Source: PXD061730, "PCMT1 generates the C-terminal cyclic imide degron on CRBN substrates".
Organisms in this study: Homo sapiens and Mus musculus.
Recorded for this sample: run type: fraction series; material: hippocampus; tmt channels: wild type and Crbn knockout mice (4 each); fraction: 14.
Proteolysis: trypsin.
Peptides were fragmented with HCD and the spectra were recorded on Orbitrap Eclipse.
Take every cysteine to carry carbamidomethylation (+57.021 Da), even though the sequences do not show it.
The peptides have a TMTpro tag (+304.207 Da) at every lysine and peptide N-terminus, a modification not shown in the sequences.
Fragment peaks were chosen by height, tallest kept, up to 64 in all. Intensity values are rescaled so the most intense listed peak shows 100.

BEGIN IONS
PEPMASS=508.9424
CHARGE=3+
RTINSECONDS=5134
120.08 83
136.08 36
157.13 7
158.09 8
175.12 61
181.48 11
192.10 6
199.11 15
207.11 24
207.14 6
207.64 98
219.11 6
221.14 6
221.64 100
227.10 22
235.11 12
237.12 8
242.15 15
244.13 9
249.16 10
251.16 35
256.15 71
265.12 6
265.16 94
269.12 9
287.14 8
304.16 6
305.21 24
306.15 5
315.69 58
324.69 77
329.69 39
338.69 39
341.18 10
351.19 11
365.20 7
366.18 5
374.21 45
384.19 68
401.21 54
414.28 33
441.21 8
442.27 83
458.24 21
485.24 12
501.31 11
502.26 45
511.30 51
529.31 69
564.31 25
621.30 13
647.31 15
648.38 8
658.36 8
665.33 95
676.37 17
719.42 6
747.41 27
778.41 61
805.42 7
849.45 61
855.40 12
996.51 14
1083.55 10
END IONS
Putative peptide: HSFALYTPER
ID confidence: 0.99
Chemical formula: C64[13C]7H106N16[15N]2O19
Calculated monoisotopic mass: 1523.8057 Da
Mass error: -0.2 ppm
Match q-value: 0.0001
Order not fixed by the main ion series: none
Peak annotations: 175.12 is y1 | 304.16 is y2 | 401.21 is y3 | 502.26 is y4 | 665.33 is y5 | 778.41 is y6 | 849.45 is y7 | 996.51 is y8 | 1083.55 is y9 | 442.27 is b1 | 221.64 is b1++ | 529.31 is b2 | 265.16 is b2++ | 676.37 is b3 | 338.69 is b3++ | 747.41 is b4 | 374.21 is b4++ | 158.09 is y1-NH3 | 287.14 is y2-NH3 | 384.19 is y3-NH3 | 485.24 is y4-NH3 | 647.31 is y5-H2O | 511.30 is b2-H2O | 256.15 is b2-H2O++ | 658.36 is b3-H2O | 329.69 is b3-H2O++ | 365.20 is b4-H2O++ | 414.28 is a1 | 501.31 is a2 | 648.38 is a3 | 719.42 is a4 | 199.11 is internal TP | 207.11 is internal SF-CO | 219.11 is internal FA | 227.10 is internal PE | 235.11 is internal SF | 237.12 is internal YT-CO | 265.12 is internal YT | 306.15 is internal SFA | 120.08 is imm F | 136.08 is imm Y | 305.21 is intact tag